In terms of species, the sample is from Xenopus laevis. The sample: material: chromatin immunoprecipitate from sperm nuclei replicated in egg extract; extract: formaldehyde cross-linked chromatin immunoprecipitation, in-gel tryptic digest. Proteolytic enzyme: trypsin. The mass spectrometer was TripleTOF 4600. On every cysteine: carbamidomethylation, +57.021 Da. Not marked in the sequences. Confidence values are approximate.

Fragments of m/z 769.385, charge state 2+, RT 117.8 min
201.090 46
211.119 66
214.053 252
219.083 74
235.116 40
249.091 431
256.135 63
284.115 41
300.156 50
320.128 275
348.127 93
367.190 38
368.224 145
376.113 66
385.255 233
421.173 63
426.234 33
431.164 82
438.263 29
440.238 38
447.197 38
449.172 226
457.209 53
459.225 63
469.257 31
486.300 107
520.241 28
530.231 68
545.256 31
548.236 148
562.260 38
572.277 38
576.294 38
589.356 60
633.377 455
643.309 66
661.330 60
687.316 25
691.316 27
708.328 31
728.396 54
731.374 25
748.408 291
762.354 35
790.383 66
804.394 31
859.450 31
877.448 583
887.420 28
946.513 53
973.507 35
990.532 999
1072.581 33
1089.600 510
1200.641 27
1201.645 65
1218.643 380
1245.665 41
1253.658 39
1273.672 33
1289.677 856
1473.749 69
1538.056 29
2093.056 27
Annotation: y(8) (990.532); y(11) (1289.677); y(7) (877.448); y(9) (1089.600); y(5) (633.377); b(2) (249.091); y(10) (1218.643); y(6) (748.408); b(3) (320.128); y(3) (385.255); b(4) (449.172); b(5) (548.236); y(3)-NH3 (368.224); y(4) (486.300); b(4)-H2O (431.164); internal M(+15.99)A (219.083); b(5)-H2O (530.231); b(6)-H2O (643.309); b(6) (661.330); internal AEV (300.156); y(8)-NH3 (973.507); y(9)-NH3 (1072.581); y(10)-H2O (1200.641); y(6)-NH3 (731.374)
Match: TM(+15.99)AEVLEDFTPIR
ID confidence: confident
Calculated mass: 1536.7494 Da
Share of listed intensity explained: 76%
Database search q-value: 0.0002
Protein match: NADH dehydrogenase [ubiquinone] 1 subunit C2 (ndufc2.S, A3KMU9)
Protein positions: 98-110
Taxon: Xenopus laevis
Residues whose order the peaks leave open: T1-M2, P11-R13